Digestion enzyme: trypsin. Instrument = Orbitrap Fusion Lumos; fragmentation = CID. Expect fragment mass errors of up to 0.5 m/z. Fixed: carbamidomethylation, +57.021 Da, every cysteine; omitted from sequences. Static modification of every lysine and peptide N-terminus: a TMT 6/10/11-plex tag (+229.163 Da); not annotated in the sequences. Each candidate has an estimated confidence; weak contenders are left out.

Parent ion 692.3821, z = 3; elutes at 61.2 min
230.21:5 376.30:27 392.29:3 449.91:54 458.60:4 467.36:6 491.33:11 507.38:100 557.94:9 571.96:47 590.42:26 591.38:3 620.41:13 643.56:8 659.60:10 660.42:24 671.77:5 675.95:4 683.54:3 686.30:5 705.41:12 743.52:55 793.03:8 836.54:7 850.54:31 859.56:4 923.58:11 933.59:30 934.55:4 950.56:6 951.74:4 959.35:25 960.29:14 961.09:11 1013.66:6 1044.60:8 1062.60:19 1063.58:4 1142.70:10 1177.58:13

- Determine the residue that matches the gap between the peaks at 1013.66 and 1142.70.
  With a residue mass of 129.04, glutamate (E) matches the gap of 129.04.

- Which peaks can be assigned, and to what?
  m/z 376.30: y1
m/z 491.33: y2
m/z 590.42: y3
m/z 705.41: y4
m/z 836.54: y5
m/z 933.59: y6
m/z 467.36: y6++
m/z 1062.60: y7
m/z 1177.58: y8
m/z 392.29: b3++
m/z 449.91: b4++
m/z 1013.66: b5
m/z 507.38: b5++
m/z 1142.70: b6
m/z 571.96: b6++
m/z 620.41: b7++
m/z 743.52: b9++
m/z 793.03: b10++
m/z 850.54: b11++
m/z 1044.60: y7-H2O
m/z 591.38: y3 isotope
m/z 934.55: y6 isotope
m/z 1063.58: y7 isotope

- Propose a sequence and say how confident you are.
  PKVDDEPMDVDK - 99%

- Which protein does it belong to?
  Protein Red (IK, Q13123), residues 387 to 398.

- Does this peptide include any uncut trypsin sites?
  1; cleavage was missed after K2.

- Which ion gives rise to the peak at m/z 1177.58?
  The peak at m/z 1177.58 is y8: the last 8 residues (DEPMDVDK), charge 1+.

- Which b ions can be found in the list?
  b3, b4, b5, b6, b7, b9, b10 and b11.